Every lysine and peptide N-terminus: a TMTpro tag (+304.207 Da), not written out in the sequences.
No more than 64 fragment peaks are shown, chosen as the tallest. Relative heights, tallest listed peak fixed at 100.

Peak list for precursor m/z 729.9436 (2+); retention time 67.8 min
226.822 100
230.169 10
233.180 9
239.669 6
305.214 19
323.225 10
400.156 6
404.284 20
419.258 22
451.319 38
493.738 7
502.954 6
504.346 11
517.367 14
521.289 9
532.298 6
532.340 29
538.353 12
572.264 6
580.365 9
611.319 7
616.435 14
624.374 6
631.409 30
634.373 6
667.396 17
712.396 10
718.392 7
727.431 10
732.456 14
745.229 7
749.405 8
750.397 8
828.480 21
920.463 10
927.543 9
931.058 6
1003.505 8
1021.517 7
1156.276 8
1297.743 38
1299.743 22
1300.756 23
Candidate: NLVTFEK
Confidence: near certain, 99%
Alternative assignments: n/a
Monoisotopic mass: 1457.8739 Da
Explained intensity: 33%
Observed mass: 1457.873 Da
Residues the ladder does not order: none
Peaks accounted for:
451.319	y1
580.365	y2
727.431	y3
828.480	y4
927.543	y5
419.258	b1
532.340	b2
631.409	b3
732.456	b4
504.346	a2
305.214	intact tag

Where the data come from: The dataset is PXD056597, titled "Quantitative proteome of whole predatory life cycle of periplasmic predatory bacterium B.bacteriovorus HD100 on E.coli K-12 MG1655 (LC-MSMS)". Sample organism: Bdellovibrio bacteriovorus HD100. Experimental condition: strain: HD100 and K-12 MG1655; material: cell pellet; genotype: wild type; medium: Ca/HEPES buffer. Proteins were subjected to digestion with trypsin. The instrument in this experiment was Orbitrap Fusion Lumos.